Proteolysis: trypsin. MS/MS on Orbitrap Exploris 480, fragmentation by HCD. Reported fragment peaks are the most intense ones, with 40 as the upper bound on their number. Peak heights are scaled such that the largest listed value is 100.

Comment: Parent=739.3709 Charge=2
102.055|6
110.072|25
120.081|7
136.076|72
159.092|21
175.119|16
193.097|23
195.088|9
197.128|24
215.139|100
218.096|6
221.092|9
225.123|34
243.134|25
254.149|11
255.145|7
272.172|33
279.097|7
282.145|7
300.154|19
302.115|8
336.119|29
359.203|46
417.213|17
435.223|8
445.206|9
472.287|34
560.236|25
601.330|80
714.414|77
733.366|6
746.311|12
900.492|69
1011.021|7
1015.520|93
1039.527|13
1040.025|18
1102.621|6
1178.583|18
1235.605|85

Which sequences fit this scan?
ELGYDWIELSPR [secure]

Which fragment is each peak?
| m/z | ion |
|---|---|
| 215.139 | a2+ |
| 1015.520 | y8+ |
| 1235.605 | y10+ |
| 601.330 | y5+ |
| 714.414 | y6+ |
| 136.076 | immonium Y |
| 900.492 | y7+ |
| 359.203 | y3+ |
| 472.287 | y4+ |
| 225.123 | b2-H2O+ |
| 272.172 | y2+ |
| 336.119 | int. GYD |
| 560.236 | b5-H2O+ |
| 243.134 | b2+ |
| 193.097 | int. GY-CO |
| 159.092 | immonium W |
| 300.154 | b3+ |
| 1178.583 | y9+ |
| 175.119 | y1+ |
| 746.311 | b6-H2O+ |
| 221.092 | int. GY |
| 445.206 | b4-H2O+ |
| 302.115 | int. DW |
| 279.097 | int. YD |
| 255.145 | y2-NH3+ |
| 282.145 | b3-H2O+ |
| 102.055 | a1+ |